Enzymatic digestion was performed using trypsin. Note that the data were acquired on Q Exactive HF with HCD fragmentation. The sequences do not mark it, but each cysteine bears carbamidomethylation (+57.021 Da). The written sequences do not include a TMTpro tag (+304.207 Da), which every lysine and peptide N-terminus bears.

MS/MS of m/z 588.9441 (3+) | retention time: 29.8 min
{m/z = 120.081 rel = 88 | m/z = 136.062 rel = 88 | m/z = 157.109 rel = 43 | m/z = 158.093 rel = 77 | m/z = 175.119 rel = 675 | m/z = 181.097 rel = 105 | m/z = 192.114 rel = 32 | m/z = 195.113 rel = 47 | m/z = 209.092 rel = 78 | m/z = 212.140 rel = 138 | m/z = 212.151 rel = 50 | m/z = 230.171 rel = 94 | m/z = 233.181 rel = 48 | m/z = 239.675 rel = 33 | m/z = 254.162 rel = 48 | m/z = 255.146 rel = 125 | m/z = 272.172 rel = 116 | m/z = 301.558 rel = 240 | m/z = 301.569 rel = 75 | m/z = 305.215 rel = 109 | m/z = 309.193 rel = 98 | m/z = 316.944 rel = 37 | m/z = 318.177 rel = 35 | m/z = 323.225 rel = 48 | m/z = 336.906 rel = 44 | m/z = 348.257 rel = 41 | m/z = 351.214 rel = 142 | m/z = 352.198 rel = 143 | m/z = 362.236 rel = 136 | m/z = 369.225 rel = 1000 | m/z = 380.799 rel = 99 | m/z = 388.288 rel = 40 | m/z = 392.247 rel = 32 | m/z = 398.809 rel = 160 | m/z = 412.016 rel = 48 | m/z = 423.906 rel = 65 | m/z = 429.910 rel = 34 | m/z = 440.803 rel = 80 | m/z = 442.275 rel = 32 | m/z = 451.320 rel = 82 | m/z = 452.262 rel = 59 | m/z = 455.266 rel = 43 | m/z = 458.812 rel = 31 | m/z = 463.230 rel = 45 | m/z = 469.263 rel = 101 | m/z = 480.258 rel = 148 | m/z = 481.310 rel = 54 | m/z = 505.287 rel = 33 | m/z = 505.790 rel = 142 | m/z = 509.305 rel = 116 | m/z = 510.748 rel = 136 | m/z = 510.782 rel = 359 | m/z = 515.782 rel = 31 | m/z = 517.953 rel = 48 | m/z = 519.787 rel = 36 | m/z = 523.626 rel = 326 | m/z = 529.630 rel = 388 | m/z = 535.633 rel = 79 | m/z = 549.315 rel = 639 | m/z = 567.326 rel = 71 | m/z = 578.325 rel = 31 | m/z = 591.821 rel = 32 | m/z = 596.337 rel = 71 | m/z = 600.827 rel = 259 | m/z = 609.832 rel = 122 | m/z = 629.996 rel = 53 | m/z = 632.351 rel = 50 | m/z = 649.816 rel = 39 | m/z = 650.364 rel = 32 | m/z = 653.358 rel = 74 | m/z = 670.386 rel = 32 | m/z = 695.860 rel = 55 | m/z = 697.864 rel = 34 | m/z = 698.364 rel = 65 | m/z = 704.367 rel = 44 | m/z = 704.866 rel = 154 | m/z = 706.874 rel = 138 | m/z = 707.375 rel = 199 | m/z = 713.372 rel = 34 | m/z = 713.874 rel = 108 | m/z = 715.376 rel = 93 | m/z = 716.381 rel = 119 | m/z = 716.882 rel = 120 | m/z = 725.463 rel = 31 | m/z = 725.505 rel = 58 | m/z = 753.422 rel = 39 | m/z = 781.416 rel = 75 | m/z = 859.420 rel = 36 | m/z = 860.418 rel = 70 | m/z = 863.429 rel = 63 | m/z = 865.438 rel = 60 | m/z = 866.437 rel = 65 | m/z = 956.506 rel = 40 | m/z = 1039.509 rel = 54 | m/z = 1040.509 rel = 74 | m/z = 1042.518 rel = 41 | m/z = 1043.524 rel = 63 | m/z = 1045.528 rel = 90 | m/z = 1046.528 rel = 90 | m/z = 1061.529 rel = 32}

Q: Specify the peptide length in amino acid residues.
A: 12 residues long.

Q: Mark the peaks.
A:
175.12  y1 +R
272.17  y2 +P
369.23  y3 +P
362.24  b1 +G
509.31  b2 +F
596.34  b3 +S
653.36  b4 +G
781.42  b5 +Q
469.26  b6++ +R
157.11  y1-H2O
158.09  y1-NH3
254.16  y2-H2O
255.15  y2-NH3
351.21  y3-H2O
352.20  y3-NH3
452.26  y4-H3PO4
549.32  y5-H3PO4
578.33  b3-H2O
510.78  b7-H3PO4++
649.82  b9-H3PO4++
481.31  a2
753.42  a5
120.08  F immonium
305.22  whole tag

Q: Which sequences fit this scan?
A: GFSGQRT[Phospho]PT[Phospho]PPR
P(correct): 0.99

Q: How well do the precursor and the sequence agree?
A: Taking 588.9433 as the calculated m/z, the error equals +1.3 ppm.

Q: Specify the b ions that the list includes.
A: b1, b2, b3, b4, b5 and b6.

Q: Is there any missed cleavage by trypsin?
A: Yes, 1: after R6.